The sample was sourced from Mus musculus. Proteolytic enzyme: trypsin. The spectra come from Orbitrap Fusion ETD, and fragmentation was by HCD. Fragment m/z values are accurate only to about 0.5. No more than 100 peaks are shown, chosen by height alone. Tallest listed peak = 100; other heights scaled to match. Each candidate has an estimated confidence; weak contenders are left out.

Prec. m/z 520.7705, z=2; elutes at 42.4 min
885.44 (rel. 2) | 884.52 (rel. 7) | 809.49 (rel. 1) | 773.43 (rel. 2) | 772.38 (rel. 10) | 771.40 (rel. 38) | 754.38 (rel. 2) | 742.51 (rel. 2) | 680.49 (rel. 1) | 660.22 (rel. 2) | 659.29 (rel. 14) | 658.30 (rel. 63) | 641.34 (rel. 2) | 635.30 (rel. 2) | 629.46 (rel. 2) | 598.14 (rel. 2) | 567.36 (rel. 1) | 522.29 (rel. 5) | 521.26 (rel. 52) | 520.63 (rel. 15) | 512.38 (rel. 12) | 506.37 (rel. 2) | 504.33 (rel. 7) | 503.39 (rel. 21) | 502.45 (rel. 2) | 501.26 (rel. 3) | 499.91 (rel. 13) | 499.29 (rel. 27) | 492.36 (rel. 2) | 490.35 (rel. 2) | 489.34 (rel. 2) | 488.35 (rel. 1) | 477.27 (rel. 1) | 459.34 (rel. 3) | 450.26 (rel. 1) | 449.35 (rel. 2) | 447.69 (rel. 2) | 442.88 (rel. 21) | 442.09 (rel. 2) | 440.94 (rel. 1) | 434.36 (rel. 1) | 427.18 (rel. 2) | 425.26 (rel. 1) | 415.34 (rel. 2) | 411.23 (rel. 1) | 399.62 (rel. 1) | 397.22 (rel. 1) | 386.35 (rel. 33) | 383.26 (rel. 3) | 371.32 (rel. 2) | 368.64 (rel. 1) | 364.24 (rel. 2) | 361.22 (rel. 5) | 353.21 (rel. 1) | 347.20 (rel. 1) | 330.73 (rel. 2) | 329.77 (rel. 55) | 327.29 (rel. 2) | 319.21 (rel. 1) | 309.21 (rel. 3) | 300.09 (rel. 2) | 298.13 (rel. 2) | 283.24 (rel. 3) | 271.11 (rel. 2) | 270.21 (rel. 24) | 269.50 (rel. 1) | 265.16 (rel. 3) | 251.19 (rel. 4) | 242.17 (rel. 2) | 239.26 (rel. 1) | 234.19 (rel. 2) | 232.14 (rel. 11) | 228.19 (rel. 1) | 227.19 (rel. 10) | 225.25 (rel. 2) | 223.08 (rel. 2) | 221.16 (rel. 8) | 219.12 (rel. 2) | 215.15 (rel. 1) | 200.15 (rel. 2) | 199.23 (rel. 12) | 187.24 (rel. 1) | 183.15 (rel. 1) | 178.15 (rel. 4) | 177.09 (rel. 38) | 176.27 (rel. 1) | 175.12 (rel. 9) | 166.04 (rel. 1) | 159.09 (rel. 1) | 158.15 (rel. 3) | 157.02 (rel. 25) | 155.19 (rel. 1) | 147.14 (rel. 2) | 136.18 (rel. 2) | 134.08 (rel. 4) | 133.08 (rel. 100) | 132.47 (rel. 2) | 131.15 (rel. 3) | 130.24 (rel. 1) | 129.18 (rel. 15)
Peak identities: 175.12 [y1], 232.14 [y2], 361.22 [y3], 658.30 [y5], 329.77 [y5++], 771.40 [y6], 386.35 [y6++], 884.52 [y7], 442.88 [y7++], 157.02 [b1], 270.21 [b2], 383.26 [b3], 641.34 [y5-NH3], 129.18 [a1], 242.17 [a2], 659.29 [y5 isotope], 772.38 [y6 isotope], 885.44 [y7 isotope]
Possible sequences:
1. [Carbamyl]-LLLHC[Carbamidomethyl]EGR | 85%
Mods: carbamylation on the N-terminus and carbamidomethylation on C5
Molecular formula: C43H73N15O13S
Theoretical neutral mass: 1039.5233 Da
Mass error: +3.0 ppm
Bond coverage: 6 of 7
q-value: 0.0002
Protein match: Cell adhesion molecule 3 (Cadm3, Q99N28)
Position in protein: 248-255
Species: Mus musculus
Precursor neutral mass: 1039.526 Da